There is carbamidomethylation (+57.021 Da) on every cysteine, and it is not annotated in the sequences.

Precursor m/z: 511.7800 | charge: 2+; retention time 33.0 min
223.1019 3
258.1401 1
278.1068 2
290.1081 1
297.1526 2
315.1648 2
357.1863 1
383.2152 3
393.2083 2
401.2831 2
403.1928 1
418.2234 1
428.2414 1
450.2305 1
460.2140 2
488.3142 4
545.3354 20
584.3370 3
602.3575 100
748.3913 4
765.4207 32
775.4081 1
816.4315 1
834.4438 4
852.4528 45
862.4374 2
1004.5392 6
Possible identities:
* GLSYGGSLIR	99%
Modifications: none
Chemical formula: C45H75N13O14
Calculated monoisotopic mass: 1021.5556 Da
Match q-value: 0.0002
Neutral mass: 1021.545 Da
Order taken from the database: G1-L2, L8-R10
Assigned peaks: 602.3575 y6, 852.4528 y8, 765.4207 y7, 545.3354 y5, 488.3142 y4, 834.4438 y8-H2O, 748.3913 y7-NH3, 383.2152 y7 2+, 401.2831 y3, 460.2140 b5-H2O, 315.1648 int GGSL, 403.1928 b4-H2O, 258.1401 b3

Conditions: Protease for the digest: trypsin.